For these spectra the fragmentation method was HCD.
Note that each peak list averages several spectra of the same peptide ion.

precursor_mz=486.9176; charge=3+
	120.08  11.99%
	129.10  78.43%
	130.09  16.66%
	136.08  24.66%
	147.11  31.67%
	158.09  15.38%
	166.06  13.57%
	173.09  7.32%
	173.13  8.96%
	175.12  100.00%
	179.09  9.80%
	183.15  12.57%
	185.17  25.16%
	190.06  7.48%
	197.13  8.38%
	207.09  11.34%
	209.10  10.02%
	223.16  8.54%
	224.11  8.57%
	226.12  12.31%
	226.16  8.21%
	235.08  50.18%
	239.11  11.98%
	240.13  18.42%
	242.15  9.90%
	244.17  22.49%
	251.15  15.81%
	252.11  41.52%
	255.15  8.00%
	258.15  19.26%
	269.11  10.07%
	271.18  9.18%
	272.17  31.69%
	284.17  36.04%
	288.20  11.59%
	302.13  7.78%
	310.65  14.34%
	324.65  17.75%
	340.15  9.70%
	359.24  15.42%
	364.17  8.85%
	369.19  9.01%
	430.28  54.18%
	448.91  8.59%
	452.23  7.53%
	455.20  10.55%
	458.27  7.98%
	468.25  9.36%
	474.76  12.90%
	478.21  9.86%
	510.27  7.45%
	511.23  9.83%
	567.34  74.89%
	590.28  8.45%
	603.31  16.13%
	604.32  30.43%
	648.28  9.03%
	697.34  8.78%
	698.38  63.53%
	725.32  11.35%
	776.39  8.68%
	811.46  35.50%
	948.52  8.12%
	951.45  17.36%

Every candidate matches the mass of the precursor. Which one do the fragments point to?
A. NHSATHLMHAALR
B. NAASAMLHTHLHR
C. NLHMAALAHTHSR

A = NHSATHLMHAALR.

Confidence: 0.99
Interpreted peaks:
- 175.12: y1 +R
- 288.20: y2 +L
- 359.24: y3 +A
- 430.28: y4 +A
- 567.34: y5 +H
- 284.17: y5²⁺
- 698.38: y6 +M
- 811.46: y7 +L
- 948.52: y8 +H
- 474.76: y8²⁺
- 604.32: y11²⁺ +SAT
- 448.91: y12³⁺ +H
- 252.11: b2 +NH
- 511.23: b5 +SAT
- 648.28: b6 +H
- 324.65: b6²⁺
- 158.09: y1-NH3
- 271.18: y2-NH3
- 235.08: b2-NH3
- 224.11: a2
- 173.09: internal AT
- 209.10: internal HA
- 223.16: internal HL-CO
- 239.11: internal TH
- 251.15: internal HL
- 269.11: internal MH
- 340.15: internal MHA